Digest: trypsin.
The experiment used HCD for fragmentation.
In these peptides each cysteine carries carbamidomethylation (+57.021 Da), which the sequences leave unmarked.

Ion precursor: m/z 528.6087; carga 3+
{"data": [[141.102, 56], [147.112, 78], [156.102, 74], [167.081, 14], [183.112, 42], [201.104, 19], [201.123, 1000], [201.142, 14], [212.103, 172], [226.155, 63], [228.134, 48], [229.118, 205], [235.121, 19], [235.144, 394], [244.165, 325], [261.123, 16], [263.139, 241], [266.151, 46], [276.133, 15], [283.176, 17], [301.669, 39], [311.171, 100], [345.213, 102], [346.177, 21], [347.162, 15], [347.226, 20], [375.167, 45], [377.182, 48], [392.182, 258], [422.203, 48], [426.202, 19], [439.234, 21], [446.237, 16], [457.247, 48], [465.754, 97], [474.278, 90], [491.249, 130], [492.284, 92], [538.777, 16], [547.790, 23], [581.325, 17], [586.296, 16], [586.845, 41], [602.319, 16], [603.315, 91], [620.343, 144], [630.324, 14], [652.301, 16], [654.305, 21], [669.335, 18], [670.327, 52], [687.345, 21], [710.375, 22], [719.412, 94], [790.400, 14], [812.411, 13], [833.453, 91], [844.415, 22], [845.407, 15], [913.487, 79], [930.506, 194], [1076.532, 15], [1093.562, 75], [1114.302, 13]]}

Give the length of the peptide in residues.
13 residues in total.

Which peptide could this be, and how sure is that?
DIYVYPNVQFTPK (prob. 99%)

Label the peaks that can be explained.
147.112 (y1), 244.165 (y2), 345.213 (y3), 492.284 (y4), 620.343 (y5), 719.412 (y6), 833.453 (y7), 930.506 (y8), 465.754 (y8^2+), 1093.562 (y9), 229.118 (b2), 392.182 (b3), 491.249 (b4), 654.305 (b5), 226.155 (y2-H2O), 474.278 (y4-H2O), 602.319 (y5-H2O), 603.315 (y5-NH3), 301.669 (y5-H2O^2+), 913.487 (y8-NH3), 457.247 (y8-NH3^2+), 1076.532 (y9-NH3), 538.777 (y9-NH3^2+), 201.123 (a2), 212.103 (int PN), 228.134 (int VQ), 235.144 (int YV-CO), 261.123 (int YP), 263.139 (int YV), 276.133 (int QF), 311.171 (int PNV), 346.177 (int FTP), 375.167 (int YPN), 377.182 (int QFT), 426.202 (int YVY), 586.296 (int PNVQF), 687.345 (int PNVQFT)

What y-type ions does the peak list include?
y1, y2, y3, y4, y5, y6, y7, y8 and y9.